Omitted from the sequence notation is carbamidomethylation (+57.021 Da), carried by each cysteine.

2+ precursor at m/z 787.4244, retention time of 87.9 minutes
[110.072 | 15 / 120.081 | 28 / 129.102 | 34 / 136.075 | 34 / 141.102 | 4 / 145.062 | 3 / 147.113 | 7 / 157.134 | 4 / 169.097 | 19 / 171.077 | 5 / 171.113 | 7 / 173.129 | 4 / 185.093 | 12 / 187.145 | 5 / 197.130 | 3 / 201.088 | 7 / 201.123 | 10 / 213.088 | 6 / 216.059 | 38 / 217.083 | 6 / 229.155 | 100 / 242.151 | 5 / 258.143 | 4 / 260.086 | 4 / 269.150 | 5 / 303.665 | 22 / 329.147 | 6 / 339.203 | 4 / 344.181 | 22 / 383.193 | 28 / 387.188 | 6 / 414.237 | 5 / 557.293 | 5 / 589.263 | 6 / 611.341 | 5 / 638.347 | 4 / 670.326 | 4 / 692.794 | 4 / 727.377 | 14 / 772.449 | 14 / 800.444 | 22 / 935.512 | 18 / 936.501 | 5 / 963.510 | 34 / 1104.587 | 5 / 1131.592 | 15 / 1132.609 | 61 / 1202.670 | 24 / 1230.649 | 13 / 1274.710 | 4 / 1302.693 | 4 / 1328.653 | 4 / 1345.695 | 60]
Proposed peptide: RLTQMGIYPAVDPL (prob. 0.80)
Ion assignments: 229.155: y2 +PL; 344.181: y3 +D; 611.341: y6 +PAV; 800.444: b7; 963.510: b8 +Y; 1131.592: b10 +PA; 1230.649: b11 +V; 1345.695: b12 +D; 670.326: b6-NH3; 557.293: b10-H2O++; 1328.653: b12-NH3; 772.449: a7; 935.512: a8; 1202.670: a11; 141.102: int PA-CO; 169.097: int PA; 171.113: int GI; 185.093: int DP-CO; 213.088: int DP; 383.193: int PAVD; 136.075: imm. Y

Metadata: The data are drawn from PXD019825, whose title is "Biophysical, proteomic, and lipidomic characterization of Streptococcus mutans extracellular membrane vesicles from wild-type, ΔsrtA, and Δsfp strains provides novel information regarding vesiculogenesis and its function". Species sampled: Streptococcus mutans serotype C. The sample: material: cytoplasmic membrane; medium: Terleckyj defined medium; genotype: wild type. Peptides were produced with trypsin as the protease. Spectrometer: Q Exactive HF.